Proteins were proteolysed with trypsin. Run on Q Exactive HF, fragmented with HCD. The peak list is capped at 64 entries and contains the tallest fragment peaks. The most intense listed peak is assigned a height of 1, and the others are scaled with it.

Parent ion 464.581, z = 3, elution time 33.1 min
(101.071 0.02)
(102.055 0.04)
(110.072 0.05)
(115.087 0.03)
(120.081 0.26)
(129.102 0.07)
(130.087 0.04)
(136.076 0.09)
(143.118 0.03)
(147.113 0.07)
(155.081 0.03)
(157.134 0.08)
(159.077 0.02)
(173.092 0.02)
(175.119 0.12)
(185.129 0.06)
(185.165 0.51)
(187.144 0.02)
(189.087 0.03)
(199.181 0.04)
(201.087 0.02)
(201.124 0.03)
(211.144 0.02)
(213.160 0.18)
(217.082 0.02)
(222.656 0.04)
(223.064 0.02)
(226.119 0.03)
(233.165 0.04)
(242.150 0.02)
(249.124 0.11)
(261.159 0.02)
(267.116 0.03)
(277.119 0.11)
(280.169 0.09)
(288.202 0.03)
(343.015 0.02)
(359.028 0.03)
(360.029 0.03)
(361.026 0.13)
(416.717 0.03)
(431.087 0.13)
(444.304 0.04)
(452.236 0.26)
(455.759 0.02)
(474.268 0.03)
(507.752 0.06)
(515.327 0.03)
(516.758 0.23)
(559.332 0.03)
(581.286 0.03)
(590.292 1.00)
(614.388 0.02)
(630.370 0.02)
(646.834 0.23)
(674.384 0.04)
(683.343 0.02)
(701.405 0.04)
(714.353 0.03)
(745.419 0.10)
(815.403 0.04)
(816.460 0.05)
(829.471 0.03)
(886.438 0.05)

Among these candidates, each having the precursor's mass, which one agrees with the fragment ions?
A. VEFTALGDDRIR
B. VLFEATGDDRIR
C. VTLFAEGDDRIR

Best fit: B

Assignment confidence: 99%
Matched peaks: 102.06 = Imm-E, 120.08 = Imm-F, 155.08 = int. AT-H2O, 159.08 = int. TG, 173.09 = int. AT, 175.12 = y1, 185.17 = a2, 201.09 = int. EA, 213.16 = b2, 222.66 = y3++, 233.17 = int. LF-CO, 249.12 = int. FE-CO, 261.16 = int. LF, 277.12 = int. FE, 280.17 = y4++, 288.20 = y2, 416.72 = y7++, 444.30 = y3, 452.24 = y8++, 507.75 = y9-H2O++, 516.76 = y9++, 559.33 = y4, 581.29 = y10-H2O++, 590.29 = y10++, 646.83 = y11++, 714.35 = y6-NH3, 886.44 = y8-NH3